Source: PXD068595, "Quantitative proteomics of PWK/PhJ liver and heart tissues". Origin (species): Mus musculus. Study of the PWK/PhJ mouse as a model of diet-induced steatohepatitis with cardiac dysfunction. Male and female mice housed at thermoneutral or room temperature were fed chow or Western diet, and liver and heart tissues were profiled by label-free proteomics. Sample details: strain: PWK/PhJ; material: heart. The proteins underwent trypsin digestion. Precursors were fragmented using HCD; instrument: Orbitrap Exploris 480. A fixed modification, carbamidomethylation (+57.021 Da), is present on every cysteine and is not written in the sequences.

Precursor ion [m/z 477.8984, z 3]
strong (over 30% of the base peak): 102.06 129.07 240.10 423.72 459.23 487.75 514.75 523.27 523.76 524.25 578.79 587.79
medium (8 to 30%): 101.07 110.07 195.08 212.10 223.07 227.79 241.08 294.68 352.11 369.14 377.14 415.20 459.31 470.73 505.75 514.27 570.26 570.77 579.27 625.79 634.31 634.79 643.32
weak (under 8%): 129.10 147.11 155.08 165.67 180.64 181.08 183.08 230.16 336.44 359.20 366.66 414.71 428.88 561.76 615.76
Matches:
1. EQEAQEEERRK | 0.99
Mods: none
Monoisotopic mass: 1430.6750 Da
Intensity explained: 52%
Source protein: LIM domain only 7 (Lmo7, A0AAQ4VMW3)
Position in protein: 1357-1367
Precursor neutral mass: 1430.673 Da
Peak assignments: 101.07 = Imm-Q, 102.06 = a1+, 129.10 = y1-H2O+, 147.11 = y1+, 230.16 = y3++, 240.10 = b2-H2O+, 241.08 = b2-NH3+, 294.68 = y4++, 359.20 = y5++, 369.14 = b3-H2O+, 414.71 = y6-H2O++, 423.72 = y6++, 459.31 = y3+, 487.75 = y7++, 514.27 = y8-H2O++, 523.27 = y8++, 578.79 = y9-H2O++, 579.27 = y9-NH3++, 587.79 = y9++, 643.32 = y10-NH3++